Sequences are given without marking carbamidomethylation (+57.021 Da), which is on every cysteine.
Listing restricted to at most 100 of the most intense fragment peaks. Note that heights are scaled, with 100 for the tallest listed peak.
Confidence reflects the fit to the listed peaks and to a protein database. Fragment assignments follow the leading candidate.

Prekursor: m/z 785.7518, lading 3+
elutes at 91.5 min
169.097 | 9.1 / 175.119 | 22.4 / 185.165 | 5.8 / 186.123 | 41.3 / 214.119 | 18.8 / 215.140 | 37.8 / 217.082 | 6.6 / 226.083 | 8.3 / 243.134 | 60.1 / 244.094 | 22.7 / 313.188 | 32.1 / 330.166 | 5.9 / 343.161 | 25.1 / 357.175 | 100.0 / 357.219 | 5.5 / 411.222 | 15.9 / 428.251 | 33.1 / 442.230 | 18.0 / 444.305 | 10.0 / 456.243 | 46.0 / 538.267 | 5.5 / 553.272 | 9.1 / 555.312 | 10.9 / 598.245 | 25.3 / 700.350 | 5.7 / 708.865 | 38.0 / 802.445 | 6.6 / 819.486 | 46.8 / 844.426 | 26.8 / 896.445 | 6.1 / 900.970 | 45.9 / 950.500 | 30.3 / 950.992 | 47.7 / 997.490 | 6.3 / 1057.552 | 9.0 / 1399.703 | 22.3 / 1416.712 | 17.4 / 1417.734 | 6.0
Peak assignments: 175.119 (y1), 444.305 (y3), 819.486 (y6), 1416.712 (y13), 708.865 (y13²⁺), 844.426 (y16²⁺), 900.970 (y17²⁺), 950.500 (y18²⁺), 243.134 (b2), 357.175 (b3), 456.243 (b4), 555.312 (b5), 802.445 (y6-NH3), 1399.703 (y13-NH3), 700.350 (y13-NH3²⁺), 215.140 (a2), 428.251 (a4), 169.097 (int(PA)), 186.123 (int(NV-CO)), 214.119 (int(NV)), 226.083 (int(EN-H2O)), 244.094 (int(EN)), 313.188 (int(NVV)), 343.161 (int(ENV)), 442.230 (int(ENVV))
Assignment: IENVVIDGVPAGGEADFVELRR
Match confidence: 0.90
Mods: none
Molecular formula: C103H167N29O34
Precursor mass error: +4.5 ppm
Bonds covered: 9 of 21
From protein: Serine--tRNA ligase (serS, A0AAD3X2E1)

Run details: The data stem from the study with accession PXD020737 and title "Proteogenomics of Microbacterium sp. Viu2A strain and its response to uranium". Organism of origin: Microbacterium sp. Recorded for this sample: strain: Viu2A. The protease here was trypsin. Acquisition was done on Q Exactive HF.